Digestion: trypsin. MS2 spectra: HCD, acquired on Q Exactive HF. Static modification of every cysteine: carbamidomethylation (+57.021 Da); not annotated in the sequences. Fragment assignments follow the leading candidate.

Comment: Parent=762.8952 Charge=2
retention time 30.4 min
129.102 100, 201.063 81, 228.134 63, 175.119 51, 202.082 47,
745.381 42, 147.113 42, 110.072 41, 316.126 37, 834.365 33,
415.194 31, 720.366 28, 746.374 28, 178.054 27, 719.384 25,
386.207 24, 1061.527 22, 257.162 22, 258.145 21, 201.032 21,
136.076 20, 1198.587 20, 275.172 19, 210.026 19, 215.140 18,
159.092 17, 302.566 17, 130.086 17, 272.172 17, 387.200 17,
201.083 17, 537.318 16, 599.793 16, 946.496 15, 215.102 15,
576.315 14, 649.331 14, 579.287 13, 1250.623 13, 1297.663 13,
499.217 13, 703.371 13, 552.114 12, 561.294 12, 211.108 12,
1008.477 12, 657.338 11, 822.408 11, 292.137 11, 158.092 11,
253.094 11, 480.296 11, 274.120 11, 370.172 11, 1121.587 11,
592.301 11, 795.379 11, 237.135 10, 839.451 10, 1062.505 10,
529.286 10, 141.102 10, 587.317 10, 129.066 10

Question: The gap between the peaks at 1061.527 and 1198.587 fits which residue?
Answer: The gap equals 137.060 and corresponds to histidine (H), which has a residue mass of 137.059.

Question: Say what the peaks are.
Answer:
129.10: y(1)-H2O
228.13: b(2)
147.11: y(1)
110.07: H immonium
386.21: y(3)-H2O
1061.53: y(8)
257.16: y(2)-H2O
258.15: y(2)-NH3
1198.59: y(9)
275.17: y(2)
159.09: W immonium
130.09: y(1)-NH3
599.79: y(9)++
946.50: y(7)
649.33: y(10)++
579.29: b(5)
1250.62: b(10)
1297.66: y(10)
703.37: y(5)
561.29: b(9)++
211.11: b(2)-NH3
1008.48: b(8)
822.41: b(7)
1121.59: b(9)

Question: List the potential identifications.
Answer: VQVHDKDWIEQK [0.99]

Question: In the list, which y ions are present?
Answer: y1, y2, y5, y7, y8, y9 and y10.

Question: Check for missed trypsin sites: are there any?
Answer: 1, after K6.

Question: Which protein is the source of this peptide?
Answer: Cytosol aminopeptidase (GEV33_010613, A0A8J6HCZ0), residues 234 to 245.